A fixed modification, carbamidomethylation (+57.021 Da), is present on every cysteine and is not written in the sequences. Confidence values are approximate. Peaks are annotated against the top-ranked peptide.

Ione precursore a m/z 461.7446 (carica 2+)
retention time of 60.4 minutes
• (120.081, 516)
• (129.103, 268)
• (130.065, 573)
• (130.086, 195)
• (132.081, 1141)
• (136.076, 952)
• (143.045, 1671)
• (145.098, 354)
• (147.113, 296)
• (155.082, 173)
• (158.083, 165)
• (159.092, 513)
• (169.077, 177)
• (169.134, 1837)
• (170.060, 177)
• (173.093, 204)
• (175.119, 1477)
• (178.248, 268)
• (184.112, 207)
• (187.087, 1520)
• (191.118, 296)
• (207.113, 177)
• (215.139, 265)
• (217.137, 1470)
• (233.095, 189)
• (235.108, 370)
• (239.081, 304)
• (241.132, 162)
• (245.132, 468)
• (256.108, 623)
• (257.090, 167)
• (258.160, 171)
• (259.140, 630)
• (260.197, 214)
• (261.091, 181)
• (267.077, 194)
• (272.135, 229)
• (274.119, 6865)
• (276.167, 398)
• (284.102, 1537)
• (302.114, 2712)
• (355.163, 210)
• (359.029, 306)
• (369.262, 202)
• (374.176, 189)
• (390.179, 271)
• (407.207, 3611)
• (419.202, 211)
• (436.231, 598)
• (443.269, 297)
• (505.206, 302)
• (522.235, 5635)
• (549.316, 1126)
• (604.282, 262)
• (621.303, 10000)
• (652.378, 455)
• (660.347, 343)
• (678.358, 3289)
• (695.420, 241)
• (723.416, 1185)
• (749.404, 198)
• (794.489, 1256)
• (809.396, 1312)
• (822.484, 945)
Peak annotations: 175.119: y1, 436.231: y3, 549.316: y4, 678.358: y5, 809.396: y6, 245.132: b2, 374.176: b3, 272.135: y2-NH3, 419.202: y3-NH3, 660.347: y5-H2O, 217.137: a2, 120.081: immonium F
Proposed peptide: LMEIFNR
Assignment confidence: 0.99
Chemical formula: C41H67N11O11S
Precursor error: +0.5 ppm
Intensity explained: 18%
Cleavages seen: 5 of 6
Measured neutral mass: 921.475 Da

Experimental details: The origin of the sample is Moorella thermoacetica ATCC 39073. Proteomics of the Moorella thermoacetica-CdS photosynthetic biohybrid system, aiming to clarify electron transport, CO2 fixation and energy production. The sample: strain: ATCC 39073. Protease used: trypsin. Instrument and fragmentation method: Orbitrap Fusion Lumos, HCD.